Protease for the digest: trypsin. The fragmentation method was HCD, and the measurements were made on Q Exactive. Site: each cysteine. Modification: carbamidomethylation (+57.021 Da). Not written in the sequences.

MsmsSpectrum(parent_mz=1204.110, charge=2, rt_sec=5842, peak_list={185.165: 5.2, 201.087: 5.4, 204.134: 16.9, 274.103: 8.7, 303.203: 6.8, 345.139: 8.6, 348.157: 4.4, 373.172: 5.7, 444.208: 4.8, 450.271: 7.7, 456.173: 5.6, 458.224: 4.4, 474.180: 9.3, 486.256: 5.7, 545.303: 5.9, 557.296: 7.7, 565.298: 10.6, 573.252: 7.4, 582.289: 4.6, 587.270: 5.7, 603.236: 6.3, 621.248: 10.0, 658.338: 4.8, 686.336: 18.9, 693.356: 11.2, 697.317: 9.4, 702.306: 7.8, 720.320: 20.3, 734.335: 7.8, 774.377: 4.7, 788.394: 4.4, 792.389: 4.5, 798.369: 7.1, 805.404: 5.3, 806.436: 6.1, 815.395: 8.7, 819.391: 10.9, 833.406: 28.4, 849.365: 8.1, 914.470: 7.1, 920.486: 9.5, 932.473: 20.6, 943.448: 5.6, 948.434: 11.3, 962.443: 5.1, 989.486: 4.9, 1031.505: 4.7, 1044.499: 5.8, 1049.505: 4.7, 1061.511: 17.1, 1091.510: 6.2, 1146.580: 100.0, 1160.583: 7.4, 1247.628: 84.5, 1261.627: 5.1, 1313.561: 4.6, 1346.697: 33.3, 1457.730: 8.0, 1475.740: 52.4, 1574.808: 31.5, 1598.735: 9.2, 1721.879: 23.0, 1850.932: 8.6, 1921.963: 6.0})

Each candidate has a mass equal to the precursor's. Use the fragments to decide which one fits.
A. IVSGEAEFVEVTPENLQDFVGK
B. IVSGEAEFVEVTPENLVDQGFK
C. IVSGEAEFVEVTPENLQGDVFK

Answer: A (IVSGEAEFVEVTPENLQDFVGK).

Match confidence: confident
Assignments: 1146.580: y10, 1247.628: y11, 1475.740: y13, 1346.697: y12, 1574.808: y14, 833.406: b8, 1721.879: y15, 932.473: b9, 686.336: b7, 1061.511: b10, 204.134: y2, 693.356: y6, 565.298: y5, 920.486: y8, 697.317: int(PENLQD), 274.103: int(SGE), 815.395: b8-H2O, 1850.932: y16, 345.139: int(SGEA), 1457.730: y13-H2O, 557.296: b6, 450.271: y4, 1160.583: b11, 914.470: b9-H2O, 303.203: y3, 806.436: y7, 1921.963: y17, 486.256: b5, 373.172: int(VSGE), 201.087: int(EA), 185.165: a2, 1261.627: b12, 658.338: a7, 582.289: int(PENLQ), 348.157: int(AEF)